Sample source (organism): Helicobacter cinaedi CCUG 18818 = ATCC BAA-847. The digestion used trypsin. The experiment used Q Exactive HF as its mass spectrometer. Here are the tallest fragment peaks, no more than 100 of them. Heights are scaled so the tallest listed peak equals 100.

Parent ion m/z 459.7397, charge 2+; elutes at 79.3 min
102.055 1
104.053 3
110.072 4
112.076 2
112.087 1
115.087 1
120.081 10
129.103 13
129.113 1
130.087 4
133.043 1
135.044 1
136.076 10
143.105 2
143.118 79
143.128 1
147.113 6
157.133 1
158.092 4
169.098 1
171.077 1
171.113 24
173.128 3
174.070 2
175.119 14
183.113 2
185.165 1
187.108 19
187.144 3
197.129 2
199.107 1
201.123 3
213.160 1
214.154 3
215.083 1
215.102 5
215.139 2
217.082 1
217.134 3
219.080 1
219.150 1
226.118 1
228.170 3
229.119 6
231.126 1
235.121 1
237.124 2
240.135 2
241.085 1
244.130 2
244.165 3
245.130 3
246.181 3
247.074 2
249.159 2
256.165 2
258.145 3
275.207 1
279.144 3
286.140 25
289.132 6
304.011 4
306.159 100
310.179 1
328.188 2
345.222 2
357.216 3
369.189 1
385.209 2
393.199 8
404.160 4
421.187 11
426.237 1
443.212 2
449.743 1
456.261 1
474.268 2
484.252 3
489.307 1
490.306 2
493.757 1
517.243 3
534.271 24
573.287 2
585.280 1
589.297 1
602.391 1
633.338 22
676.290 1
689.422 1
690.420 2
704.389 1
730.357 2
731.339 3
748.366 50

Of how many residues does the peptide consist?
Peptide length = 8 residues.

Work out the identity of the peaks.
y1 +R 175.119, y2 +M 306.159, y3 +D 421.187, y4 +I 534.271, y5 +V 633.338, y6 +D 748.366, b2 +GL 171.113, b3 +D 286.140, b4 +V 385.209, y1-NH3 158.092, y2-NH3 289.132, y3-NH3 404.160, y4-NH3 517.243, y6-H2O 730.357, y6-NH3 731.339, a2 143.118, a3 258.145, a4 357.216, internal-VI-CO 185.165, internal-DV-CO 187.108, internal-LD-CO 201.123, internal-VI 213.160, internal-DV 215.102, internal-DM-CO 219.080, internal-LD 229.119, internal-DM 247.074, internal-LDV 328.188, internal-DVID 443.212, M immonium 104.053, R-NH3 immonium 112.087, R immonium 129.113

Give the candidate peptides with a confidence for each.
1. GLDVIDMR	99%
Probably co-isolated: SDKELISLSGVVK, 3+, precursor 458.93. Ions: y1 147.113, y2 246.181, y5 489.307, b5 573.287, y6 602.391, y7 689.422